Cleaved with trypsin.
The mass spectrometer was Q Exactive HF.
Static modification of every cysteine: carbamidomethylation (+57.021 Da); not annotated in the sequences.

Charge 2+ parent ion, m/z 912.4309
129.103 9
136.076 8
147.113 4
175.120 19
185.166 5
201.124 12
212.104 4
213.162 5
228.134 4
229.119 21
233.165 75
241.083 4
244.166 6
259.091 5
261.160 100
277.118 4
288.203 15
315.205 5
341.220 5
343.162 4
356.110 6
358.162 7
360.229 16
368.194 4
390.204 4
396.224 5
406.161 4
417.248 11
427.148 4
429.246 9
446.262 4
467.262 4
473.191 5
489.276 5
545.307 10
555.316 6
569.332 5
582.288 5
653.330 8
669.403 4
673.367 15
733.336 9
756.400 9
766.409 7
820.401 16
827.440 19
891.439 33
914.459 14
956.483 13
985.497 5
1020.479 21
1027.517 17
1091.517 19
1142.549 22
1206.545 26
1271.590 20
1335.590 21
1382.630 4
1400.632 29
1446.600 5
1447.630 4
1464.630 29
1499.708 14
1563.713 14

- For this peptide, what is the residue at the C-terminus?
  The residue is arginine (R).

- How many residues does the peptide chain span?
  15 residues.

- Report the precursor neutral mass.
  Computed: 1822.847 Da. Method: (m/z − 1.00728) × 2.

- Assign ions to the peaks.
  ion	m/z
y1	175.120
y2	288.203
y3	417.248
y4	545.307
y5	673.367
y6	820.401
y7	891.439
y8	1020.479
y9	1091.517
y10	1206.545
y11	1335.590
y12	1464.630
y13	1563.713
b2	261.160
b3	360.229
b4	489.276
b6	733.336
y6-CH4SO	756.400
y7-CH4SO	827.440
y8-CH4SO	956.483
y9-CH4SO	1027.517
y10-CH4SO	1142.549
y11-CH4SO	1271.590
y12-CH4SO	1400.632
y13-CH4SO	1499.708
a2	233.165
internal LV-CO	185.166
internal VE-CO	201.124
internal LV	213.162
internal VE	229.119
internal EE-H2O	241.083
internal EE	259.091
internal VEE	358.162
internal VEED	473.191

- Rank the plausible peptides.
  FLVEEDAEAM(ox)QQELR
Confidence in the match: very strong, 99%
Not ruled out: none found

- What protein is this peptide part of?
  TnC1 (TpnC1, A0A7D5JH81, Locusta migratoria), residues 75 to 89; it is shared, with other genes numbering 1.